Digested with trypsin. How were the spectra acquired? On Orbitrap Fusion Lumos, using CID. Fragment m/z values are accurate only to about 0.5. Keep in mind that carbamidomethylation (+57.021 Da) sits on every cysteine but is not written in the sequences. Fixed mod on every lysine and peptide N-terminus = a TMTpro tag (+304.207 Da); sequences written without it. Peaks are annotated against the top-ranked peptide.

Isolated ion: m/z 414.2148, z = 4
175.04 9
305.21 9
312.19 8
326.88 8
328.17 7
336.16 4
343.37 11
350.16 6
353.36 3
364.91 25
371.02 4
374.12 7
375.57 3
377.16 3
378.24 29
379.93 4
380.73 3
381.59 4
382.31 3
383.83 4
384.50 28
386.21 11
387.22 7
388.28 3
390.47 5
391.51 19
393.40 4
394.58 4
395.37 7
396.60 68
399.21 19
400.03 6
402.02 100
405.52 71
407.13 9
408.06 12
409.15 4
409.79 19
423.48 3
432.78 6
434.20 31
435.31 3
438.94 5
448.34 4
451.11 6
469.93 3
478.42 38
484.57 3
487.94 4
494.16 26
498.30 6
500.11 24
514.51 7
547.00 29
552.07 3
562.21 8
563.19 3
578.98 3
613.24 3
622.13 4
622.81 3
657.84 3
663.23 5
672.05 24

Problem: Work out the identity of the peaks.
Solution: 175.04 -> y1, 312.19 -> y2, 498.30 -> y4, 478.42 -> y8²⁺, 547.00 -> y9²⁺, 364.91 -> y9³⁺, 434.20 -> b1, 562.21 -> b2, 343.37 -> b6³⁺, 386.21 -> b7³⁺, 672.05 -> b9²⁺, 494.16 -> b10³⁺, 305.21 -> y5-H2O²⁺ or b5³⁺, 409.79 -> precursor-H2O⁴⁺, 435.31 -> b1 13C, 563.19 -> b2 13C

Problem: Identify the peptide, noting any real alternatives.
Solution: EQHGRDESVHR
Reliability: 99%

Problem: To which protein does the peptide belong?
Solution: Probable D-lactate dehydrogenase, mitochondrial (LDHD, Q86WU2), residues 52 to 62.

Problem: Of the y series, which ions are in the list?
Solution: y1, y2, y4, y8 and y9.

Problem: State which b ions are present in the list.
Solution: b1, b2, b6, b7, b9 and b10.

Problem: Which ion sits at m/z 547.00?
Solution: At m/z 547.00 the ion is y9²⁺, which denotes the last 9 residues (HGRDESVHR), charge 2+.